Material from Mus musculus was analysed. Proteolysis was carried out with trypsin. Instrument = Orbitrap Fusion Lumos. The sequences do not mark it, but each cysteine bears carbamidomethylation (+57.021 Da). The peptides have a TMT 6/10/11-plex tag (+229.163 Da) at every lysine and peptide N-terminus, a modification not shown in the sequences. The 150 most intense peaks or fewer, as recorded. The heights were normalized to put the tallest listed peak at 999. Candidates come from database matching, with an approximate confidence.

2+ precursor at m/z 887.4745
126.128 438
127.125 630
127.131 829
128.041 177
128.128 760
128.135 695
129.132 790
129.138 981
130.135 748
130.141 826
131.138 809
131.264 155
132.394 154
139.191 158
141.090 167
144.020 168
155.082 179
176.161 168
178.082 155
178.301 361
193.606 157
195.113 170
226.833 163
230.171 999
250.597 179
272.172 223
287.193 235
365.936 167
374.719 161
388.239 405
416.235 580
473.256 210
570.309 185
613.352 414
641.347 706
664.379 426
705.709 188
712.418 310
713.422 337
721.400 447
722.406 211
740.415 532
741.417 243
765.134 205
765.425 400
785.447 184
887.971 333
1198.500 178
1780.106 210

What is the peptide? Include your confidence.
GEGPAVPGDTPPPTPR - 0.99

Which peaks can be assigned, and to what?
tag reporter 126.13 | tag reporter 127.13 | tag reporter 127.13 | tag reporter 128.13 | tag reporter 128.14 | tag reporter 129.13 | tag reporter 129.14 | tag reporter 130.14 | tag reporter 130.14 | tag reporter 131.14 | intact tag 230.17 | y2 272.17 | b1 287.19 | a2 388.24 | b2 416.24 | b3 473.26 | b4 570.31 | a5 613.35 | b5 641.35 | y6 664.38 | a6 712.42 | b6 740.42 | b6+i 741.42 | y7 765.43